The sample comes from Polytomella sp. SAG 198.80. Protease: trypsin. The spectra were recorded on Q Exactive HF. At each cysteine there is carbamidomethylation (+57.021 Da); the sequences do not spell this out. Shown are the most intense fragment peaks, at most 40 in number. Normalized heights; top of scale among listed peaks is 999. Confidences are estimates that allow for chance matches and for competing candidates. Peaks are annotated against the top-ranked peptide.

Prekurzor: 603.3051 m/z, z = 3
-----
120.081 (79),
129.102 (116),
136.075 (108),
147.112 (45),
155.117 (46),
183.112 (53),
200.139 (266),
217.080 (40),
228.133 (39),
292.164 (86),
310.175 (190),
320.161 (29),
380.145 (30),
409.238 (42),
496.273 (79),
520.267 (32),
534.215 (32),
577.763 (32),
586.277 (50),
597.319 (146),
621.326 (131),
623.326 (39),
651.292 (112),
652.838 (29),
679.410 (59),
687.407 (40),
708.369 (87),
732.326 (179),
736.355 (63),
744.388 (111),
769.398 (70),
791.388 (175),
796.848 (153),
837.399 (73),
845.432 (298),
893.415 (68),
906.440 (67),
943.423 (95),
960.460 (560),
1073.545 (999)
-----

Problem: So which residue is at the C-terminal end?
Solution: K (lysine).

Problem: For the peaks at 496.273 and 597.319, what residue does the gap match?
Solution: Between the peaks lies a gap of 101.046, matching threonine (T), for which the residue mass is 101.048.

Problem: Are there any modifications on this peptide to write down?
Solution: No, nothing to report.

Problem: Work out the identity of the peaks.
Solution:
147.112 → y1 +K
310.175 → y2 +Y
409.238 → y3 +V
496.273 → y4 +S
597.319 → y5 +T
744.388 → y6 +F
845.432 → y7 +T
960.460 → y8 +D
1073.545 → y9 +L
228.133 → b2 +NI
129.102 → y1-H2O
292.164 → y2-H2O
200.139 → a2
217.080 → int SE
380.145 → int SEY
120.081 → immonium F
136.075 → immonium Y

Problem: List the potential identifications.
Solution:
- NISEYKLDTFTSVYK 0.99